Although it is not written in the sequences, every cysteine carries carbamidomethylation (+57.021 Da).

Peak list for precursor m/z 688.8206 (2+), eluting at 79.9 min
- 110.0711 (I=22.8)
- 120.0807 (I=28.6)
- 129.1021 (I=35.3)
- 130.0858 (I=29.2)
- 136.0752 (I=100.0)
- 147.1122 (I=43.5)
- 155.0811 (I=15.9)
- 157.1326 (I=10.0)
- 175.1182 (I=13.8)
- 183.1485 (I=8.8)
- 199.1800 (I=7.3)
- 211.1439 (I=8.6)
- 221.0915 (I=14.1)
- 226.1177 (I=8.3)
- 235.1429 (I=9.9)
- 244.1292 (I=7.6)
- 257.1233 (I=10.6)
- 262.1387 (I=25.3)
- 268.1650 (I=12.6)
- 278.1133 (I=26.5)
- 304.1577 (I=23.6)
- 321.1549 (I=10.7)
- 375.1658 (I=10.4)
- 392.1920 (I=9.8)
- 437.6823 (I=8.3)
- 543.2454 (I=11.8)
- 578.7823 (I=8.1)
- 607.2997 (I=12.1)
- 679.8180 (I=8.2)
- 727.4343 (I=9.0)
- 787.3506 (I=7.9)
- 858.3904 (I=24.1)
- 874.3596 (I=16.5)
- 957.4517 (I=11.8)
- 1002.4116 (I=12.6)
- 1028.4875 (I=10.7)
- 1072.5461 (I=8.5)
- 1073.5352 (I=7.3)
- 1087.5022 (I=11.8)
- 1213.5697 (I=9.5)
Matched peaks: 147.1122 (y1 +K), 262.1387 (y2 +D), 787.3506 (y6), 858.3904 (y7 +A), 957.4517 (y8 +V), 1028.4875 (y9 +A), 578.7823 (y11 2+ +GA), 1213.5697 (y12 +G), 607.2997 (y12 2+), 221.0915 (b2 +YG), 278.1133 (b3 +G), 874.3596 (b9), 1002.4116 (b10 +Q), 129.1021 (y1-H2O), 130.0858 (y1-NH3), 244.1292 (y2-H2O), 679.8180 (p-H2O 2+), 257.1233 (internal GGAA), 120.0807 (imm F), 136.0752 (imm Y)
Suggested sequence: YGGAAVAFDQIDK, carrying a sodium ion in place of a proton (+21.982 Da) at an undetermined site
Chance of being right: 90%

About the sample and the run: The proteins were cleaved with trypsin. How were the spectra acquired? On Q Exactive, using HCD.